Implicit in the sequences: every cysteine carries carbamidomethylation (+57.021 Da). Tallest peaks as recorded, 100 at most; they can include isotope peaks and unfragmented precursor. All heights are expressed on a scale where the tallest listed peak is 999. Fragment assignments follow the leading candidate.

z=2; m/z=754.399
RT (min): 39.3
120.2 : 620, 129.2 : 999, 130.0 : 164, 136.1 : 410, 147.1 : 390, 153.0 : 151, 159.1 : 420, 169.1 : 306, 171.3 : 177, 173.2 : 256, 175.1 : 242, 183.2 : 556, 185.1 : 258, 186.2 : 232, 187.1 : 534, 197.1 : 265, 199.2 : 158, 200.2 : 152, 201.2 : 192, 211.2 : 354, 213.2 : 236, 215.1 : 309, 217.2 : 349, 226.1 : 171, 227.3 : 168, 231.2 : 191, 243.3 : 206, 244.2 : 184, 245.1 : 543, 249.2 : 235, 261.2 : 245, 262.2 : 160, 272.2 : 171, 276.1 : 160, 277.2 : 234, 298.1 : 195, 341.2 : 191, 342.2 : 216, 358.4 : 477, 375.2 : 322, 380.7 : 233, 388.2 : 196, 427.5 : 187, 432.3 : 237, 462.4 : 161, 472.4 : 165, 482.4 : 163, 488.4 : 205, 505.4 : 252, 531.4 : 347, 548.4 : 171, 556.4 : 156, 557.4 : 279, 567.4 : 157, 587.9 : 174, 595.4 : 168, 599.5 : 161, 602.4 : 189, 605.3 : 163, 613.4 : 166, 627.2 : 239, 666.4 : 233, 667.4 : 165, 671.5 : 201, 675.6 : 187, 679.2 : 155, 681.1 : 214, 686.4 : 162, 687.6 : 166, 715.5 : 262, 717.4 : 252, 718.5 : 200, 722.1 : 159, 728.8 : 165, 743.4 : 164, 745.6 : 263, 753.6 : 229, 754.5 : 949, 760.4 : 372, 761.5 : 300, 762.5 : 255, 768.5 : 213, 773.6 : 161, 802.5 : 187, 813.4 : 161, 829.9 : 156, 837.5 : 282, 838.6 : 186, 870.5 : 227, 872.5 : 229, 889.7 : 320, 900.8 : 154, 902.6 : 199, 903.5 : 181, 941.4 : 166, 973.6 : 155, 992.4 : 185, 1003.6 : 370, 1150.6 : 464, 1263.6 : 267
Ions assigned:
147.1	y1
261.2	y2
375.2	y3
488.4	y4
715.5	y6
802.5	y7
889.7	y8
1003.6	y9
1150.6	y10
1263.6	y11
681.1	y12^2
245.1	b2
505.4	b4
129.2	y1-18
243.3	y2-18
872.5	y8-17
217.2	a2
358.4	b3 or y6^2
602.4	y5 or b5-17
745.6	precursor-18^2
Best hit: FPIFNSSLNINNK (0.99)
Elemental formula: C69H106N18O20 | Explained intensity: 27% | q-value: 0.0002 | Protein: Dihydrolipoyllysine-residue acetyltransferase component of pyruvate dehydrogenase complex (aceF, P57302) | Location: 240-252 | Measured neutral mass: 1506.783 Da

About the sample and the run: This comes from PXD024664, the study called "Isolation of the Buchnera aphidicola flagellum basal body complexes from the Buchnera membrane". The sample under study is from Buchnera aphidicola str. APS (Acyrthosiphon pisum). Buchnera cells isolated from pea aphids, lysed (lysozyme, EDTA, Triton, DNase), pH 10, 5000g spins, 30,000g pellet in TET buffer; SDS-PAGE bands excised; C18 nanoLC-MS/MS on Orbitrap Fusion, HCD; SEQUEST/Proteome Discoverer. Conditions of this sample: strain: APS (symbiont of Acyrthosiphon pisum); material: Buchnera cells isolated from pea aphids; host: Acyrthosiphon pisum line LSR1, 4th instar. Cleaved with trypsin. For these measurements the instrument was Orbitrap Fusion. Expect fragment mass errors of up to 0.5 m/z.